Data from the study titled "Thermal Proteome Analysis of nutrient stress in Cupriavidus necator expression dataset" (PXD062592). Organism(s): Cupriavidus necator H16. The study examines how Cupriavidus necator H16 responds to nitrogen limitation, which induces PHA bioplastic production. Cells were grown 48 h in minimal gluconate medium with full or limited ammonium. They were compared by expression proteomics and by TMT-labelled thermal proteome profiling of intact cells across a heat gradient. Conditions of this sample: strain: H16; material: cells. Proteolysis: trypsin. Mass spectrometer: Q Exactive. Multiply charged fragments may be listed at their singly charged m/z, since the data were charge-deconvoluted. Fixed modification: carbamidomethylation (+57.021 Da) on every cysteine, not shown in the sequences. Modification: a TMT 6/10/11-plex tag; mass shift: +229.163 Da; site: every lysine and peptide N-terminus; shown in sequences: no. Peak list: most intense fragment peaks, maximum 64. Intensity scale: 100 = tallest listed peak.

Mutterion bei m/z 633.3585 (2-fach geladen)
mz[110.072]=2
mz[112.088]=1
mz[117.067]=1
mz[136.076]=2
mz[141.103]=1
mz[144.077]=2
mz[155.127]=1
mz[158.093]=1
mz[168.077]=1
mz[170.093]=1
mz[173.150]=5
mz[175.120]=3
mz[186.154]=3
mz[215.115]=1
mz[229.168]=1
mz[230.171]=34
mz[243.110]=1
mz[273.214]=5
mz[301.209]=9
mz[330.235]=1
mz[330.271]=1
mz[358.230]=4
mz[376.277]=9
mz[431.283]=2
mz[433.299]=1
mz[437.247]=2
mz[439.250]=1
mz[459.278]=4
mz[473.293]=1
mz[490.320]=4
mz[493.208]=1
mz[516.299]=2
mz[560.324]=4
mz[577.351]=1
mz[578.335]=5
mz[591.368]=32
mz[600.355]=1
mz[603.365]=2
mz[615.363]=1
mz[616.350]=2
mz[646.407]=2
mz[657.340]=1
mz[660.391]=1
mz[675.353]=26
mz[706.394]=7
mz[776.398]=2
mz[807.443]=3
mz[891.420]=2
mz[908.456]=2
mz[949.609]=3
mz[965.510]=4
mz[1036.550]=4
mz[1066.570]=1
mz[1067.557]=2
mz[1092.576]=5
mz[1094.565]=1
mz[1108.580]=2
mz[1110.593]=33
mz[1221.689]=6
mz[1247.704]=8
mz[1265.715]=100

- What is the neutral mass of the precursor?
  Subtract 1.00728 from the m/z and multiply the result by 2: 1264.702 Da.

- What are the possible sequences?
  AGTTDTNK
Probability: 0.99

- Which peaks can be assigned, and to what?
  y1+ = 376.28, y2+ = 490.32, y3+ = 591.37, y4+ = 706.39, y5+ = 807.44, y7+ = 965.51, b1+ = 301.21, b2+ = 358.23, b3+ = 459.28, b4+ = 560.32, b5+ = 675.35, b6+ = 776.40, y2-NH3+ = 473.29, b5-H2O+ = 657.34, a1+ = 273.21, a2+ = 330.24, a3+ = 431.28, precursor+ = 1265.72, intact tag = 230.17

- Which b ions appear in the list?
  b1, b2, b3, b4, b5 and b6.

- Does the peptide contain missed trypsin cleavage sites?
  No, none.

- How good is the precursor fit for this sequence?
  We calculate m/z 633.3587, so the error is -0.3 ppm.